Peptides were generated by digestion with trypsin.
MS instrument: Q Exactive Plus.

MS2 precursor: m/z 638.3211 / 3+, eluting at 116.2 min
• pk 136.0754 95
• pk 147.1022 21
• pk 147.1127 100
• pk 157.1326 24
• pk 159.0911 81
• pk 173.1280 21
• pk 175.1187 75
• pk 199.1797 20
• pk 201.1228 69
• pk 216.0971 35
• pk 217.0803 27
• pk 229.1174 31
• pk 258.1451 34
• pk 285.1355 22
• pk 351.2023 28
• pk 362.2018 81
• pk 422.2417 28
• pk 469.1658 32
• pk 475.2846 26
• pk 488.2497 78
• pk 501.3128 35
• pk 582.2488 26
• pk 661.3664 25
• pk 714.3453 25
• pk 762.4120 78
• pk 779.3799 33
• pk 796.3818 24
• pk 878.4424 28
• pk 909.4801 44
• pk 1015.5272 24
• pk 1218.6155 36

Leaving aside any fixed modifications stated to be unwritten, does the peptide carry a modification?
Nope.

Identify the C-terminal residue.
Residue: lysine (K).

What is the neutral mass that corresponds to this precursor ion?
First m/z − 1.00728, then × 3: 1911.941 Da.

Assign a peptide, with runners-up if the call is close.
IDESHITHAFTWLSQK, almost certain, 99%

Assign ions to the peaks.
147.1127 -> y1; 159.0911 -> imm(W); 201.1228 -> a2; 216.0971 -> SQ internal; 217.0803 -> ES internal; 229.1174 -> b2; 258.1451 -> y2-NH3; 362.2018 -> y3; 469.1658 -> DESH internal; 475.2846 -> y4; 488.2497 -> TWLS internal; 582.2488 -> b5; 661.3664 -> y5; 762.4120 -> y6; 796.3818 -> b7; 909.4801 -> y7; 1218.6155 -> y10

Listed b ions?
b2, b5 and b7.